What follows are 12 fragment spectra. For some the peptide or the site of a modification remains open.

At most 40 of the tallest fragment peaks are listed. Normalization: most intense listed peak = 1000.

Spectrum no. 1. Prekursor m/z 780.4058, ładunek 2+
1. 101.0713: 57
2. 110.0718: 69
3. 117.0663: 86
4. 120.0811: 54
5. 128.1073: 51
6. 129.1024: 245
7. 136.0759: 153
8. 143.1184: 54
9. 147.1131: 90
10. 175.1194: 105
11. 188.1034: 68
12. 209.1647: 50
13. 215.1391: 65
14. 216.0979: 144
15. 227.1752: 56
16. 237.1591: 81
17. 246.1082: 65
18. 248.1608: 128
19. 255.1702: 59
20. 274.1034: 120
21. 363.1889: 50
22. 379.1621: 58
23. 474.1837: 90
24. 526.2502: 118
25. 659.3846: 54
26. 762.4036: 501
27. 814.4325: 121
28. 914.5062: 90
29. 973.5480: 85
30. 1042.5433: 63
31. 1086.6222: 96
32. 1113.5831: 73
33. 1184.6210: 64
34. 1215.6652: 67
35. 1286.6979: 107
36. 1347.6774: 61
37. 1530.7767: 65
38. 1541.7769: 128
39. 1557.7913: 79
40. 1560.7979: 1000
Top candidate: (+57.02)-SEAELNTVLNEKR - 60%; or SE(+57.02)AELNTVLNEKR - 10%
Neutral mass: 1558.797 Da
Peak identities, assuming the first:
m/z 117.07: a1
m/z 175.12: y1
m/z 246.11: a2
m/z 274.10: b2
m/z 474.18: b4
m/z 659.38: y5
m/z 973.55: y8
m/z 1086.62: y9
m/z 1215.67: y10
m/z 1286.70: y11

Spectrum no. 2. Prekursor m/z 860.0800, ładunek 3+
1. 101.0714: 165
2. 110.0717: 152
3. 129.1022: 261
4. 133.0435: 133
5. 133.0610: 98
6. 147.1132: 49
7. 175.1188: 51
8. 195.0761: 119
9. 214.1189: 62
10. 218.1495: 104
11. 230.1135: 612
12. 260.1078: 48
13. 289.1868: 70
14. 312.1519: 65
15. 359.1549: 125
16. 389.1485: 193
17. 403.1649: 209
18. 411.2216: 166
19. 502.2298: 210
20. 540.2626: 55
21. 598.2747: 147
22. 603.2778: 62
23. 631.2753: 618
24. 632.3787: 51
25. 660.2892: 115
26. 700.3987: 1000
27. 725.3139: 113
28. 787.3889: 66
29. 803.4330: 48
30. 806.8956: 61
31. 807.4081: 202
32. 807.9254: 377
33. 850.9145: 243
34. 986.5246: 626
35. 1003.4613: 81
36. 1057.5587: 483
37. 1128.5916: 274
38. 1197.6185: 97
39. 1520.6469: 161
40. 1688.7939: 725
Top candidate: KLSADGSQSEGC(+57.02)TQAAGTQPGSAVAAK selected as M+1 - 90%
Modified residues: carbamidomethylation on C12
Formula: C103H173N33O42S
Neutral mass: 2577.218 Da (M+1 peak)
Peak identities:
m/z 101.07: immonium Q
m/z 129.10: y1-H2O
m/z 133.04: immonium C(cam)
m/z 147.11: y1
m/z 218.15: y2
m/z 230.11: AGT internal
m/z 289.19: y3
m/z 502.23: b10++
m/z 700.40: y8
m/z 725.31: b14++
m/z 787.39: b8
m/z 986.52: y11
m/z 1003.46: b10
m/z 1057.56: y12
m/z 1128.59: y13
m/z 1520.65: b15

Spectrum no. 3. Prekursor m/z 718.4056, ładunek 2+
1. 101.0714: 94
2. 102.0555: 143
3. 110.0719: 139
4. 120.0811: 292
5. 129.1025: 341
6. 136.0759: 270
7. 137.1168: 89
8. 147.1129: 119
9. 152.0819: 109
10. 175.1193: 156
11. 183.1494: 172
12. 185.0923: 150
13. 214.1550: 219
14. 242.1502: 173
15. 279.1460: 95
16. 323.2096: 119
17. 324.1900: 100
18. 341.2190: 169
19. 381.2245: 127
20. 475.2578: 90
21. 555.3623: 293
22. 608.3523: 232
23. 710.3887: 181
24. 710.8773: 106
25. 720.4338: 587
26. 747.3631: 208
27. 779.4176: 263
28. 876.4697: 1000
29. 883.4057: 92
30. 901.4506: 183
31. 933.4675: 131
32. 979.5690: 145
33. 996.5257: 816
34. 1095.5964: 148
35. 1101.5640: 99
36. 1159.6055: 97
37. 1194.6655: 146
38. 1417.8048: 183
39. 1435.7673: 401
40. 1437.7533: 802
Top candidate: QIVVPYQPTSPAK(+8.01) - 85%
Modified residues: a heavy SILAC label on K13
Formula: C60[13C]6H106N14[15N]2O19
Neutral mass: 1434.797 Da
Peak identities:
m/z 101.07: a1
m/z 136.08: immonium Y
m/z 137.12: y1-H2O
m/z 214.16: a2
m/z 242.15: b2
m/z 323.21: b3-H2O
m/z 324.19: b3-NH3
m/z 341.22: b3
m/z 608.35: y6
m/z 996.53: y9
m/z 1095.60: y10
m/z 1194.67: y11

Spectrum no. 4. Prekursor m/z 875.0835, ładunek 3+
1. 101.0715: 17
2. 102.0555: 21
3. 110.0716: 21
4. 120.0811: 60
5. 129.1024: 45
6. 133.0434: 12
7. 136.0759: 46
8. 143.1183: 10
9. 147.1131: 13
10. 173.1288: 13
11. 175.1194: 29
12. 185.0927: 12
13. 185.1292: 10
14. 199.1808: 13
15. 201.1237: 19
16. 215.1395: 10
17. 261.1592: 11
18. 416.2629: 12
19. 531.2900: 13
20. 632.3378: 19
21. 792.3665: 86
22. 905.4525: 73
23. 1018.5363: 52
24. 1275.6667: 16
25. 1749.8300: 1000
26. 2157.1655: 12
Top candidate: TTTFFQFC(+57.02)NAESGILLC(+57.02)TDVAAR selected as M+1 - 90%
Modified residues: carbamidomethylation on C8 and carbamidomethylation on C17
Formula: C114H176N30O37S2
Neutral mass: 2622.229 Da (M+1 peak)
Peak identities:
m/z 101.07: immonium Q
m/z 102.06: immonium E
m/z 120.08: immonium F
m/z 133.04: immonium C(cam)
m/z 175.12: y1
m/z 185.09: b2-H2O
m/z 416.26: y4
m/z 531.29: y5
m/z 632.34: y6
m/z 792.37: y7
m/z 905.45: y8
m/z 1018.54: y9
m/z 1275.67: y12
m/z 1749.83: y16

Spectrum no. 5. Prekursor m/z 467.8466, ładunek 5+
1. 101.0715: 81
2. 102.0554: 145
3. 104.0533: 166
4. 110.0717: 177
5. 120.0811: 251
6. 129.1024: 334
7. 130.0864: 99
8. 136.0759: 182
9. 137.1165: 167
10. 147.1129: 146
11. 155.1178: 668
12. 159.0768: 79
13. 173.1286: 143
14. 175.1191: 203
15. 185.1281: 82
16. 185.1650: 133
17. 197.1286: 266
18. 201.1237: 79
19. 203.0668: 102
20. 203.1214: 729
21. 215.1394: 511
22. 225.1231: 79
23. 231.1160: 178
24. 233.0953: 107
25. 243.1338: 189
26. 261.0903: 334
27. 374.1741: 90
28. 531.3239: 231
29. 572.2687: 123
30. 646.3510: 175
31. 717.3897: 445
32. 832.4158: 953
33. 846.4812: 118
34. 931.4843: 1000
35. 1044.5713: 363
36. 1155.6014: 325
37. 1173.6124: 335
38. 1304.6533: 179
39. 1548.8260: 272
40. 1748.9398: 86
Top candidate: ELSDAASLADK(+8.01)NVC(+57.02)R(+10.01)PHLQGK(+8.01) - 60%
Neutral mass: 2334.197 Da
Peak identities:
m/z 101.07: immonium Q
m/z 102.06: a1
m/z 110.07: immonium H
m/z 137.12: y1-H2O
m/z 215.14: a2
m/z 225.12: b2-H2O
m/z 243.13: b2
m/z 1304.65: b13-H2O
m/z 1548.83: y13
m/z 1748.94: y15

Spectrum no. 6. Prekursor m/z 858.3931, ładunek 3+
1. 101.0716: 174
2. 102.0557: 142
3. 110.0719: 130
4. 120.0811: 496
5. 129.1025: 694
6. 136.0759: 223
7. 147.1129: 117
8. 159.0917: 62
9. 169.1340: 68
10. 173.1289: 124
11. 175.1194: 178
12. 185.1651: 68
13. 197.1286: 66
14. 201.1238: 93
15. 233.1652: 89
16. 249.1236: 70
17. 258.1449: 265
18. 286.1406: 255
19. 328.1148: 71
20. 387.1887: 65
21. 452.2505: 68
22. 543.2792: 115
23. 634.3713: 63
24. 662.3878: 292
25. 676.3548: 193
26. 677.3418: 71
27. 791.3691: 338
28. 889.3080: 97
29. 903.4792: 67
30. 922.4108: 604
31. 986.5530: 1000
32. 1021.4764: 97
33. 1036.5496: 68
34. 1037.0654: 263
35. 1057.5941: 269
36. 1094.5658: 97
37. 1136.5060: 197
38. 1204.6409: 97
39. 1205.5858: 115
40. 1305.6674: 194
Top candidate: KVSFSLPDDSETEDVMDMQLER selected as M+2 - 90%
Modified residues: none
Formula: C107H171N27O42S2
Neutral mass: 2572.157 Da (M+2 peak)
Peak identities:
m/z 101.07: immonium Q
m/z 102.06: immonium E
m/z 120.08: immonium F
m/z 175.12: y1
m/z 328.11: PDD internal
m/z 387.19: y6-H2O++
m/z 662.39: b6
m/z 676.35: y5
m/z 791.37: y6
m/z 922.41: y7
m/z 1021.48: y8
m/z 1136.51: y9
m/z 1205.59: b11

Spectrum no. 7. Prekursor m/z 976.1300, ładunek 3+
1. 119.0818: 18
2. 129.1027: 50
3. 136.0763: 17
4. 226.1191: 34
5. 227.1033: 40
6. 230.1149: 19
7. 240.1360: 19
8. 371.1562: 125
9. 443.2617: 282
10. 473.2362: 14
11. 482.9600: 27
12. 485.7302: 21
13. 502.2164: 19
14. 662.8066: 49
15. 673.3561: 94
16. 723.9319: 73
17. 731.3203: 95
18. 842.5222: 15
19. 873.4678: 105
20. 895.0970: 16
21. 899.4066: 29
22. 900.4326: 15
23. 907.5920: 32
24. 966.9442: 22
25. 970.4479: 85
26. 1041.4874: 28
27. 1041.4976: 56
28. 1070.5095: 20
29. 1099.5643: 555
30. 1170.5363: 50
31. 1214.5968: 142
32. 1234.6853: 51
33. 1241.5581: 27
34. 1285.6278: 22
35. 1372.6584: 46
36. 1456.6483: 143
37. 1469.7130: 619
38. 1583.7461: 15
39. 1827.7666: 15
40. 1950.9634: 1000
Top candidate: TQKDEEPAAAEATNPSADPETVTEPQAK selected as M+1 - 99%
Modified residues: none
Formula: C121H193N33O51
Neutral mass: 2925.368 Da (M+1 peak)
Peak identities:
m/z 129.10: y1-H2O
m/z 226.12: PQ internal
m/z 227.10: EP internal
m/z 230.11: b2
m/z 240.14: PAA internal
m/z 371.16: PSAD internal
m/z 443.26: y4
m/z 473.24: b4
m/z 485.73: b9++
m/z 502.22: KDEE internal
m/z 662.81: b13-H2O++
m/z 673.36: y6
m/z 731.32: b6
m/z 873.47: y8
m/z 899.41: b8
m/z 970.45: b9
m/z 1041.49: b10
m/z 1099.56: y10
m/z 1170.54: b11
m/z 1214.60: y11
m/z 1241.56: b12
m/z 1285.63: y12
m/z 1372.66: y13
m/z 1456.65: b14
m/z 1469.71: y14
m/z 1583.75: y15

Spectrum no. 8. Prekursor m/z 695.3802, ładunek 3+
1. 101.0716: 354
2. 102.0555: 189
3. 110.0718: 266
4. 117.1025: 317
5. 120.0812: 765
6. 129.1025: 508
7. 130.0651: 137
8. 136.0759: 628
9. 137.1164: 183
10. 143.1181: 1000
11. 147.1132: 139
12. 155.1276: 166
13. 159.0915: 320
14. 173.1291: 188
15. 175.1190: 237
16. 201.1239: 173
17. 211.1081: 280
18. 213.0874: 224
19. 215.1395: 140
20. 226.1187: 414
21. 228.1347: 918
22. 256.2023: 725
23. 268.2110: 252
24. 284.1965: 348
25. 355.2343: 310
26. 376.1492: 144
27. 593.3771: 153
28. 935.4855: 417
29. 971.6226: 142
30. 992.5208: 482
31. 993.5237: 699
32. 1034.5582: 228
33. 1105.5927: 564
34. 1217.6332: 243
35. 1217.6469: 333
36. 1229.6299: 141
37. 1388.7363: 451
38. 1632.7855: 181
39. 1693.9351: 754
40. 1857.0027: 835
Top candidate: VQYPDYYAIIK(+8.01)EPIDLK(+8.01) - 85%
Modified residues: a heavy SILAC label on K11 and a heavy SILAC label on K17
Formula: C87[13C]12H150N16[15N]4O28
Neutral mass: 2083.119 Da
Peak identities:
m/z 101.07: immonium Q
m/z 102.06: immonium E
m/z 136.08: immonium Y
m/z 137.12: y1-H2O
m/z 155.13: y1
m/z 211.11: b2-NH3
m/z 228.13: b2
m/z 268.21: y2
m/z 376.15: YPD internal
m/z 593.38: y5
m/z 971.62: y8
m/z 1693.94: y14
m/z 1857.00: y15

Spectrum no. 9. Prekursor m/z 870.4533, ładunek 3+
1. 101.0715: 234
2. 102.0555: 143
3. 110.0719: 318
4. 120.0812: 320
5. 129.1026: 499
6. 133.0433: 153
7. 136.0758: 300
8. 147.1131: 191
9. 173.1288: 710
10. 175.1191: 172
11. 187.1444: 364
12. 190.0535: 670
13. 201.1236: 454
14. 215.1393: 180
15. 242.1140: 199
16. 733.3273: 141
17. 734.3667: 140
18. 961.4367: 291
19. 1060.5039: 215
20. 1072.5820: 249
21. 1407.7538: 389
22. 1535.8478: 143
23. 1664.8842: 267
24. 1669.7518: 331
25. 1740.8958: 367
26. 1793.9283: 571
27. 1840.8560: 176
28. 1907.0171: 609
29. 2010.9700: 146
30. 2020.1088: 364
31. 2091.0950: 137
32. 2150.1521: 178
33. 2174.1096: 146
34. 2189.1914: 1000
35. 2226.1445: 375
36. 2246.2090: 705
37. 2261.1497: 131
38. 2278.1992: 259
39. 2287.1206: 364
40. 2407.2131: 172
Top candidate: SLEEELLEEKPWQLRGEVTGHK selected as M+2 - 90%
Modified residues: none
Formula: C115H183N31O38
Neutral mass: 2608.338 Da (M+2 peak)
Peak identities:
m/z 101.07: immonium Q
m/z 102.06: immonium E
m/z 110.07: immonium H
m/z 129.10: y1-H2O
m/z 147.11: y1
m/z 173.13: a2
m/z 201.12: b2
m/z 1407.75: y12
m/z 1535.85: y13
m/z 1664.88: y14
m/z 1793.93: y15
m/z 1907.02: y16
m/z 2020.11: y17
m/z 2261.15: y19-NH3
m/z 2278.20: y19
m/z 2407.21: y20

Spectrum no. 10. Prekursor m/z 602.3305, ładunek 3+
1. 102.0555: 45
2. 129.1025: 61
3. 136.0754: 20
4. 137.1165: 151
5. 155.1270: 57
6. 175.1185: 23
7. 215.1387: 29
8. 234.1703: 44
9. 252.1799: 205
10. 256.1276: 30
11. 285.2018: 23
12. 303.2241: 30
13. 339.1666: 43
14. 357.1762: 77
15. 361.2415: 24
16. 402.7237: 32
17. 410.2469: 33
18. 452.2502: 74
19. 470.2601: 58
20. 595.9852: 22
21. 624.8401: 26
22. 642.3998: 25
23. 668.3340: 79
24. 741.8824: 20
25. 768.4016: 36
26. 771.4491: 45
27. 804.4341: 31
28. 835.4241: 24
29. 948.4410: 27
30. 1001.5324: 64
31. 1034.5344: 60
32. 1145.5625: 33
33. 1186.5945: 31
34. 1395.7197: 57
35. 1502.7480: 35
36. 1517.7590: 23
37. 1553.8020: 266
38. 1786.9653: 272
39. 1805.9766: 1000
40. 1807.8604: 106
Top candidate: K(+8.01)R(+10.01)PLEETEK(+8.01)EESAPK(+8.01) - 99%
Modified residues: a heavy SILAC label on K1, a heavy SILAC label on R2, a heavy SILAC label on K9 and a heavy SILAC label on K15
Formula: C51[13C]24H127N11[15N]10O28
Neutral mass: 1803.970 Da
Peak identities:
m/z 102.06: immonium E
m/z 137.12: y1-H2O
m/z 155.13: y1
m/z 234.17: y2-H2O
m/z 252.18: y2
m/z 256.13: SAP internal
m/z 303.22: b2
m/z 402.72: y7++
m/z 410.25: y4
m/z 624.84: b10-H2O++
m/z 642.40: b5
m/z 668.33: y6
m/z 741.88: b12++
m/z 768.40: b13-H2O++
m/z 771.45: b6
m/z 804.43: y7
m/z 1001.53: b8
m/z 1034.53: y9
m/z 1145.56: y10-H2O
m/z 1395.72: b11
m/z 1502.75: y13
m/z 1553.80: b13

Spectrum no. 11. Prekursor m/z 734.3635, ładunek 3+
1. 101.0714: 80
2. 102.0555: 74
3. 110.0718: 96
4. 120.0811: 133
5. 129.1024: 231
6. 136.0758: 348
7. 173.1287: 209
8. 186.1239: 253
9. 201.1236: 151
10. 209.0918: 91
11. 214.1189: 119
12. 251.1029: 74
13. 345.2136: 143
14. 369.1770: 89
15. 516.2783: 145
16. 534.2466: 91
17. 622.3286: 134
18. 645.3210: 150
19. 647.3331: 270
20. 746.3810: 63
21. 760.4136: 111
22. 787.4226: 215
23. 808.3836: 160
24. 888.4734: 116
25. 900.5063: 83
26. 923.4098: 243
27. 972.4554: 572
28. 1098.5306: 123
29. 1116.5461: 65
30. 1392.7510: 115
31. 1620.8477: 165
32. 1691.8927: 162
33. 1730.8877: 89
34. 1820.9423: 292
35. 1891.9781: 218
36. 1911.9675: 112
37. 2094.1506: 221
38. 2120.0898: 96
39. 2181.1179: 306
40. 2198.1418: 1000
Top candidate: NK(+8.01)EEIPFYSIPEFEEWK(+8.01) - 60%
Neutral mass: 2200.069 Da
Peak identities:
m/z 102.06: immonium E
m/z 120.08: immonium F
m/z 136.08: immonium Y
m/z 622.33: b5
m/z 972.46: y7
m/z 1098.53: b9-H2O
m/z 1116.55: b9

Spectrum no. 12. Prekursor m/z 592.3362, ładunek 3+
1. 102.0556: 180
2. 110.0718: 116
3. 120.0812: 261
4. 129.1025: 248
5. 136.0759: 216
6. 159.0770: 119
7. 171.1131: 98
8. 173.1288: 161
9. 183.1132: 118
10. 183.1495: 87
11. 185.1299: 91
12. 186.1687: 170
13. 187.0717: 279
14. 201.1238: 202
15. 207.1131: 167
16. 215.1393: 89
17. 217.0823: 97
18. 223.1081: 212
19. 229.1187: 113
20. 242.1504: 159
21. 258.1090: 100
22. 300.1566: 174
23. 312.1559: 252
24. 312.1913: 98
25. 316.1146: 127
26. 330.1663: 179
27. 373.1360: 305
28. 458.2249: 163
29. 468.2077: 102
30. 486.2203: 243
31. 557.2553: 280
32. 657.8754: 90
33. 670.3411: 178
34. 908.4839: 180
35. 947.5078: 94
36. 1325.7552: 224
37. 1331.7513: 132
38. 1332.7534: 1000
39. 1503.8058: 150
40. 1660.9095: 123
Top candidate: LSEIPLTLHSASELVR(+10.01) - 80%
Neutral mass: 1773.987 Da
Peak identities:
m/z 102.06: immonium E
m/z 110.07: immonium H
m/z 173.13: a2
m/z 183.11: b2-H2O
m/z 185.13: y1
m/z 201.12: b2
m/z 312.16: b3-H2O
m/z 312.19: PLT internal
m/z 330.17: b3
m/z 657.88: y12-H2O++
m/z 908.48: y8
m/z 1332.75: y12

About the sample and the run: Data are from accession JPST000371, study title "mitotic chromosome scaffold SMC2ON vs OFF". Sample origin: Gallus gallus. The study compares the protein composition of mitotic chromosome scaffolds from chicken cells with the condensin subunit SMC2 switched on or off. It uses SILAC labelling so that both conditions are mixed and quantified within the same runs. Mitotic chromosome scaffolds isolated from SILAC-labelled cells with SMC2 on or off, mixed, digested and analysed by LC-MS/MS with HCD on an LTQ Orbitrap Velos. The protease used was trypsin. MS instrument: LTQ Orbitrap Velos.